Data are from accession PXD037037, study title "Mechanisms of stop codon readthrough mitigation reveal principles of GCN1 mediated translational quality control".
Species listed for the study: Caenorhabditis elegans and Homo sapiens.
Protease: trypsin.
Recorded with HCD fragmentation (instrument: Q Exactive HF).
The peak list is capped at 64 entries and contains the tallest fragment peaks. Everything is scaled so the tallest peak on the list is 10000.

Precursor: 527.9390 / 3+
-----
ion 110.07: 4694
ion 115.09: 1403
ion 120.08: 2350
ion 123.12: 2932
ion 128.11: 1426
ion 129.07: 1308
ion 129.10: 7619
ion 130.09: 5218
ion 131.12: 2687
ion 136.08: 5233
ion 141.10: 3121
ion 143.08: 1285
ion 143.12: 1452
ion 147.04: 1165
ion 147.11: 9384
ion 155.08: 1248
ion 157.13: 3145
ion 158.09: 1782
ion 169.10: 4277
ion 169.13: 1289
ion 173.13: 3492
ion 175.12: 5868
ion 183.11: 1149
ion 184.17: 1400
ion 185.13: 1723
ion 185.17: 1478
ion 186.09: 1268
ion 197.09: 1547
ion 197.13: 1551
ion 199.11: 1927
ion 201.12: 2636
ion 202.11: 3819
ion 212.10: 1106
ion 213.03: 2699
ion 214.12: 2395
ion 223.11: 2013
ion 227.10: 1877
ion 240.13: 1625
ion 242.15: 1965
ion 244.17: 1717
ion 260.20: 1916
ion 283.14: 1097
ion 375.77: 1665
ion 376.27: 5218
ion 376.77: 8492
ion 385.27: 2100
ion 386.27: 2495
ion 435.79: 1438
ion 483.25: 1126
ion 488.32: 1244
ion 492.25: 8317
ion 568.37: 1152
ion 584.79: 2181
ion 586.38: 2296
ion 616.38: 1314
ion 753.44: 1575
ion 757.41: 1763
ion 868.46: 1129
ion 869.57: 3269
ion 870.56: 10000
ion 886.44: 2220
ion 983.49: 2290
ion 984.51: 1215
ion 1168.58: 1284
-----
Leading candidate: VNSINADDHQLTVR
Estimated confidence: confident, 99%
Precursor error: +2.8 ppm
Bond coverage: 8 of 13
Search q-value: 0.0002
Taxon: Caenorhabditis elegans
Neutral mass: 1580.795 Da
Interpreted peaks:
m/z 175.12: y1
m/z 488.32: y4
m/z 616.38: y5
m/z 753.44: y6
m/z 868.46: y7
m/z 983.49: y8
m/z 492.25: y8 2+
m/z 1168.58: y10
m/z 584.79: y10 2+
m/z 214.12: b2
m/z 158.09: y1-NH3
m/z 483.25: y8-H2O 2+
m/z 197.09: b2-NH3
m/z 283.14: b3-H2O
m/z 110.07: H immonium